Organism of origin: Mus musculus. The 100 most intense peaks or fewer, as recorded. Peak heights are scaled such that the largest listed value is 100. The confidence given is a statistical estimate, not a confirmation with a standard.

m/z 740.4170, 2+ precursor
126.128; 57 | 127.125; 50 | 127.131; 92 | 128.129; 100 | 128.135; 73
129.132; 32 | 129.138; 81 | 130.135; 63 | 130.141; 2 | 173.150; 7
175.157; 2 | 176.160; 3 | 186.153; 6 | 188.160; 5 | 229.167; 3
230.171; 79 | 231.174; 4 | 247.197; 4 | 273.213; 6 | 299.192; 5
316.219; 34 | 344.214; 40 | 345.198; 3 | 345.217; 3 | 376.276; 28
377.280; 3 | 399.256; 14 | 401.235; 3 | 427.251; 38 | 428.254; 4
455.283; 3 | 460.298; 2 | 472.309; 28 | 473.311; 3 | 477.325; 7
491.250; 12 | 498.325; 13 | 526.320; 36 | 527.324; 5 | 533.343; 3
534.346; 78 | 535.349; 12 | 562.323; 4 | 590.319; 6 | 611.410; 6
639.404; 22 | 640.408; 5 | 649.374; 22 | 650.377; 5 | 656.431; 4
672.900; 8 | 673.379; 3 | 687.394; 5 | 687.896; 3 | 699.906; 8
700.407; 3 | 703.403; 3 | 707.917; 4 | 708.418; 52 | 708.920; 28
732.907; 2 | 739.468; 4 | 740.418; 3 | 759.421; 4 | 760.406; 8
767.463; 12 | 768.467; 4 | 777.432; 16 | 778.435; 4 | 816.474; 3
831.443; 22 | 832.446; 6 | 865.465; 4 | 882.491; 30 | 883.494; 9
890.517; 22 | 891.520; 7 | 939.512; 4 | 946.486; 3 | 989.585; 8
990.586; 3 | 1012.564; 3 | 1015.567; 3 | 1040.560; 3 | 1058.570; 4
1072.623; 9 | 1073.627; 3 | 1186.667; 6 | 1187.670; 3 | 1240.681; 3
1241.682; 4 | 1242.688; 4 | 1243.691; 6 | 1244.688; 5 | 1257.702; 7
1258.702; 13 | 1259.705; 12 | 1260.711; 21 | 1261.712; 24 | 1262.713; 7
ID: [+229.1629]-NM[+15.9949]VLQN[+0.9840]GTK[+229.1629]
How sure: 99%
Mods: a TMT 6/10/11-plex tag on the N-terminus, oxidation on M2, deamidation on N6 and a TMT 6/10/11-plex tag on K9
Theoretical neutral mass: 1478.8169 Da
Precursor mass error: +1.7 ppm
Bonds covered: 8 of 8
Stretches of unproven order: none
Peak labels: 128.129 (reporter); 127.131 (reporter); 129.138 (reporter); 230.171 (whole tag); 534.346 (y3+); 128.135 (reporter); 130.135 (reporter); 126.128 (reporter); 708.418 (precursor-CH4SO++); 127.125 (reporter); 344.214 (b1+); 427.251 (b2-CH4SO+); 526.320 (b3-CH4SO+); 316.219 (a1+); 129.132 (reporter); 882.491 (b6-CH4SO+); 708.920 (precursor-CH4SO++ M+1); 376.276 (y1+); 639.404 (b4-CH4SO+); 890.517 (y6+); 649.374 (y4+); 777.432 (y5+); 767.463 (b5-CH4SO+); 535.349 (y3+ M+1); 491.250 (b2+); 883.494 (b6-CH4SO+ M+1); 1072.623 (y8-CH4SO+); 989.585 (y7+); 760.406 (y5-NH3+); 477.325 (y2+); 891.520 (y6+ M+1); 590.319 (b3+); 650.377 (y4+ M+1); 527.324 (b3-CH4SO+ M+1); 640.408 (b4-CH4SO+ M+1); 939.512 (b7-CH4SO+); 778.435 (y5+ M+1); 562.323 (a3+); 428.254 (b2-CH4SO+ M+1); 759.421 (y5-H2O+); 231.174 (whole tag M+1); 768.467 (b5-CH4SO+ M+1); 1073.627 (y8-CH4SO+ M+1); 377.280 (y1+ M+1); 703.403 (b4+); 1040.560 (b8-CH4SO+); 990.586 (y7+ M+1); 345.217 (b1+ M+1); 740.418 (precursor++); 946.486 (b6+); 130.141 (reporter); 460.298 (y2-NH3+)